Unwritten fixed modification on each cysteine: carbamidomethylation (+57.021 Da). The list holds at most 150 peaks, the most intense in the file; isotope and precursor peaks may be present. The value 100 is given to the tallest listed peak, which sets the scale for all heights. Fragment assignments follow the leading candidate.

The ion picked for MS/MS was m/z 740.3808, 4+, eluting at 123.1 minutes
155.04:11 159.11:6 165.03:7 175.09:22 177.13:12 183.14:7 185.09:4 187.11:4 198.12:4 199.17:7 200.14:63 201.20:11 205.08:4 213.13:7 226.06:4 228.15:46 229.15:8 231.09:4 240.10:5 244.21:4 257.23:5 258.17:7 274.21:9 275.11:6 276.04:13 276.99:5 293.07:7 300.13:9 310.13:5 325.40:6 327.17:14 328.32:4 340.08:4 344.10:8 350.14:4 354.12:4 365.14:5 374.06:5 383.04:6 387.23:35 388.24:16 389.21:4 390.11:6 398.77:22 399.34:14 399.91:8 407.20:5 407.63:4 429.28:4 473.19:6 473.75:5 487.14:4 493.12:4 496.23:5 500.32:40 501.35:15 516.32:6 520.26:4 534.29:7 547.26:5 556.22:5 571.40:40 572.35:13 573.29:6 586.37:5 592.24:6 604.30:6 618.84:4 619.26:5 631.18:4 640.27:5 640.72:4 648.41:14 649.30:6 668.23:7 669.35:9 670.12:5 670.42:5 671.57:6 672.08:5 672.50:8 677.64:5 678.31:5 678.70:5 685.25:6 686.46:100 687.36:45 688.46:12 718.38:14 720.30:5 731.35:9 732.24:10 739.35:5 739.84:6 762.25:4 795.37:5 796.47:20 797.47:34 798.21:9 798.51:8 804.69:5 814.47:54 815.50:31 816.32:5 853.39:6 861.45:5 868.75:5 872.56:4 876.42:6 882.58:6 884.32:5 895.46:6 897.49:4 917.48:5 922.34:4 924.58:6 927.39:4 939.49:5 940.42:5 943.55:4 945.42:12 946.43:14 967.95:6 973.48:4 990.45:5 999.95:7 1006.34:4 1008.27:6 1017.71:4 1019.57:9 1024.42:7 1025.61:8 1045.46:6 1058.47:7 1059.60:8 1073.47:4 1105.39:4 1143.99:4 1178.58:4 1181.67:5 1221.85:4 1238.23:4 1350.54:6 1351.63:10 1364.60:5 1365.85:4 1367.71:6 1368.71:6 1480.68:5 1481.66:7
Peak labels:
686.46,y6
200.14,a2
814.47,y7
228.15,b2
687.36,y6+i
571.40,y5
500.32,y4
387.23,y3
797.47,y7-17
815.50,y7+i
175.09,y1
796.47,b13^2 or y7-18
501.35,y4+i
327.17,b3
572.35,y5+i
945.42,b8
274.21,y2
669.35,y6-17
731.35,b12-17^2 or b12-18^2
1058.47,b9
1350.54,b11
1367.71,y12
310.13,b3-17
1181.67,y10
556.22,b5
1480.68,y13
927.39,b8-18
Best hit: NLVKTNCDLYEKLGEYGFQN(deam)AILVR (probable)
Modified residues: deamidation on N20
Theoretical neutral mass: 2957.4957 Da
Intensity explained: 46%
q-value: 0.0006
Order taken from the database: N1-L2, K4-T5, N6-D8, Y10-E11, G14-E15, Y16-F18

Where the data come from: The sample comes from Mus musculus. Digested with trypsin. Fragment tolerance: 0.5 m/z.